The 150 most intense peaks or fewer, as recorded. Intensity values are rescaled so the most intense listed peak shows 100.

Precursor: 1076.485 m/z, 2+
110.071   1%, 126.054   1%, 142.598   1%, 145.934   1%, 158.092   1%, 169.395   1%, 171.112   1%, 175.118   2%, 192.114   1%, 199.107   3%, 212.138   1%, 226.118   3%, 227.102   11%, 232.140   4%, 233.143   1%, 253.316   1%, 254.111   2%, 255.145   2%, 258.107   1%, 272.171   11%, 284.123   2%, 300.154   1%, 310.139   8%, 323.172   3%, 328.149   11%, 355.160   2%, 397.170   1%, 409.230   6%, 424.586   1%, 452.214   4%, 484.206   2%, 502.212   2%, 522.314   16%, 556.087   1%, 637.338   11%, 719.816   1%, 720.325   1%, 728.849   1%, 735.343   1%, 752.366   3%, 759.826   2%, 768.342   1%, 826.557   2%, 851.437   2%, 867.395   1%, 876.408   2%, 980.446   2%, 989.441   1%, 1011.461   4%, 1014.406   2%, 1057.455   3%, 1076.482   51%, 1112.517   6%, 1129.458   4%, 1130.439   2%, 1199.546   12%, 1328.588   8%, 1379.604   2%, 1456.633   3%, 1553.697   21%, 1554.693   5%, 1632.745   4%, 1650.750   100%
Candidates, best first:
#1 SSPETPPQESTC[+57.0215]VDDIHPR (confidence 0.99)
Formula: C88H138N26O35S
Calculated monoisotopic mass: 2150.9539 Da
Intensity explained: 89%
Bonds covered: 15 of 18
Stretches of unproven order: S1-E4
Peak annotations:
- 1650.75: y14
- 1076.48: prec^2
- 1553.70: y13
- 522.31: y4
- 1199.55: y10
- 328.15: internal-PET
- 272.17: y2
- 637.34: y5
- 227.10: internal-PE
- 1328.59: y11
- 310.14: internal-PET-H2O
- 1112.52: y9
- 409.23: y3
- 1554.69: y13 iso1
- 1011.46: y8
- 1632.75: y14-H2O
- 452.21: internal-PPQE
- 199.11: internal-TP
- 1456.63: y12
- 752.37: y6
- 226.12: internal-PQ
- 323.17: internal-PPQ
- 851.44: y7
- 175.12: y1
- 355.16: internal-PQE
- 255.15: y2-NH3
- 876.41: y15^2
- 484.21: b5-H2O
- 254.11: b3-H2O
- 502.21: b5
- 980.45: y17-H2O^2
- 768.34: y13-H2O^2
- 719.82: y12-H2O^2
- 735.34: y6-NH3
- 867.40: y15-H2O^2
- 258.11: internal-QE
- 110.07: imm. H
- 158.09: y1-NH3
- 171.11: internal-TP-CO

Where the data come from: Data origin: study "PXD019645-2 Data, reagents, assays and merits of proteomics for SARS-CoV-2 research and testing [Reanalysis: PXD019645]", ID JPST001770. Enzyme used for proteolysis: trypsin. Spectra from Orbitrap Fusion Lumos.